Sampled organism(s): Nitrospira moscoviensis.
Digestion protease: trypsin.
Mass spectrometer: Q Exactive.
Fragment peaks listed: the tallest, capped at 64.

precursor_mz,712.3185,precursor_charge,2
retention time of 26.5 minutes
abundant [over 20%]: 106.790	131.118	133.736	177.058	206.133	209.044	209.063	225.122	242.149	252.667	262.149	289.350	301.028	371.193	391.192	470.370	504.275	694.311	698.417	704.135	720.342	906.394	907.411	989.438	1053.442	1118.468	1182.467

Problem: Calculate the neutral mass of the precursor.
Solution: Neutral mass = 2 × (m/z − 1.00728) = 1422.622 Da.

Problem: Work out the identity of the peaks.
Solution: y2+ +SR (262.149), y3+ +E (391.192), y4+ +I (504.275), y6+ +SE (720.342), y9+ +M(ox)GE (1053.442), b2+ +IQ (242.149), b3+ +E (371.193), b2-NH3+ (225.122)

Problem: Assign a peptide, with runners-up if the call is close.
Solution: IQEM(ox)GESEIESR 99%

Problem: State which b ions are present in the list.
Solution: b2 and b3.